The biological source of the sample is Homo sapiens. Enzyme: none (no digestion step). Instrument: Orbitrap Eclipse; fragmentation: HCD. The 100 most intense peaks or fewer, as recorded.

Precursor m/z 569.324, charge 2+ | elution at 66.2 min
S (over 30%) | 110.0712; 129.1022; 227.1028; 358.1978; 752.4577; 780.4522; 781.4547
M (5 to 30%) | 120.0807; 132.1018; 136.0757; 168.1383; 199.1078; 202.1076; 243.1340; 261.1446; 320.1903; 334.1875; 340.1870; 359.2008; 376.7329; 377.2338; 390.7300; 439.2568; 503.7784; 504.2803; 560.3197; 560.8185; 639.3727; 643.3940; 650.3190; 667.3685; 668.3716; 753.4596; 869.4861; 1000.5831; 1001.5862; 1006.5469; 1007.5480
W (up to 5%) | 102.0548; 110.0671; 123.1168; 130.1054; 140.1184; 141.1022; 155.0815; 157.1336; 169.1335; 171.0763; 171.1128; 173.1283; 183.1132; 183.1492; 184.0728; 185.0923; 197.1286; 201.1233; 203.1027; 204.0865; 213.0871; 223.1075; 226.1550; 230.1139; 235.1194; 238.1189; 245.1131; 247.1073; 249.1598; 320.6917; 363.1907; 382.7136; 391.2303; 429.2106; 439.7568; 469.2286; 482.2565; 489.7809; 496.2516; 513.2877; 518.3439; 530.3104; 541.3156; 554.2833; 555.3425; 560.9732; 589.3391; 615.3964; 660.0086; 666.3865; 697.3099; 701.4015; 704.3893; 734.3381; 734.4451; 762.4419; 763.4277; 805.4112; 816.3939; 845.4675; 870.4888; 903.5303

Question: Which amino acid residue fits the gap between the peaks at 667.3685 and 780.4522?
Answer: The gap is 113.0837, which matches leucine or isoleucine (L/I), residue mass 113.0841.

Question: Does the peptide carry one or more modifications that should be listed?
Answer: No, there is none to report.

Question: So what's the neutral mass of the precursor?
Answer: Mass (neutral) 1136.633 Da, computed as (m/z − 1.00728) × 2.

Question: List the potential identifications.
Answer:
- HPRYLIPEL, firm, 99%

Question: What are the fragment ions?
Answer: 102.0548 Imm-E, 110.0712 Imm-H, 132.1018 y(1), 136.0757 Imm-Y, 199.1078 internal PE-CO, 227.1028 internal PE, 235.1194 b(2), 243.1340 y(2)-H2O, 261.1446 y(2), 334.1875 b(5)++, 340.1870 y(3)-H2O, 358.1978 y(3), 359.2008 y(3) M+1, 390.7300 b(6)++, 391.2303 b(6)++ M+1, 439.2568 b(7)++, 439.7568 b(7)++ M+1, 503.7784 b(8)++, 504.2803 b(8)++ M+1, 530.3104 internal PRYL, 554.2833 b(4), 560.3197 p-H2O++, 560.8185 p-H2O++ M+1, 639.3727 a(5), 643.3940 internal PRYLI, 667.3685 b(5), 668.3716 b(5) M+1, 752.4577 a(6), 753.4596 a(6) M+1, 762.4419 b(6)-H2O, 763.4277 b(6)-NH3, 780.4522 b(6), 781.4547 b(6) M+1, 903.5303 y(7), 1000.5831 y(8), 1001.5862 y(8) M+1, 1006.5469 b(8), 1007.5480 b(8) M+1

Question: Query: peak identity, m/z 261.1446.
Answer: The signal at m/z 261.1446 corresponds to y(2), namely the last 2 residues (EL), charge 1+.